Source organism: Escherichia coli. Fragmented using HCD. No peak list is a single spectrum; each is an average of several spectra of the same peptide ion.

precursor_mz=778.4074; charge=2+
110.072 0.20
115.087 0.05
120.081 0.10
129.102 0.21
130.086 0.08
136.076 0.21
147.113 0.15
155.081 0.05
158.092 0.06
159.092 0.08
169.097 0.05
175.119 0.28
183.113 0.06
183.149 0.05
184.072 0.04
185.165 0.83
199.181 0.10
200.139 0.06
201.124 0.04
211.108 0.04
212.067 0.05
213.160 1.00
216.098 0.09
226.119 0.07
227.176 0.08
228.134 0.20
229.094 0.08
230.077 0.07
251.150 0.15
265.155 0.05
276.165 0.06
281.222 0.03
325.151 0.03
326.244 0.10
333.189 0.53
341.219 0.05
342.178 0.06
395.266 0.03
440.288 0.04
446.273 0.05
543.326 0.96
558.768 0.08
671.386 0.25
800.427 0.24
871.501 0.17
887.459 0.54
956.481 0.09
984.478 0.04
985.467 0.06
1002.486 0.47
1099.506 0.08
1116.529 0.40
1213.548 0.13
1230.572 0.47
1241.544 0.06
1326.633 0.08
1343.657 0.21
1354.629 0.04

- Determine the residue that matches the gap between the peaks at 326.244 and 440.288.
  They sit 114.044 apart, and that matches asparagine (N) (residue mass 114.043).

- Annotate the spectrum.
    158.092 y1-17
  175.119 y1
  185.165 a2
  199.181 internal LL-28
  200.139 internal LN-28
  213.160 b2
  226.119 internal QP
  227.176 internal LL
  228.134 internal LN
  229.094 internal NN
  230.077 internal NN[Deamidated]
  276.165 y2
  326.244 b3
  333.189 y3
  341.219 internal LLN
  342.178 internal LNN
  440.288 b4
  446.273 y4
  543.326 y5
  558.768 y10^2
  671.386 y6
  800.427 y7
  887.459 y8
  984.478 y9-18
  985.467 y9-17
  1002.486 y9
  1099.506 y10-17
  1116.529 y10
  1213.548 y11-17
  1230.572 y11
  1326.633 y12-17
  1343.657 y12

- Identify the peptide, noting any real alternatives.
  VLLNNN[Deamidated]SEQPIGTR - secure

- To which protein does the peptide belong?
  Large ribosomal subunit protein uL14 (rplN, P0ADY3), residues 85 to 98.

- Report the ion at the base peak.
  m/z 213.160 is due to b2, that is, the first 2 residues (VL), charge 1+.

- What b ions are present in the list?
  b2, b3 and b4.

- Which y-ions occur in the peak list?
  y1, y2, y3, y4, y5, y6, y7, y8, y9, y10, y11 and y12.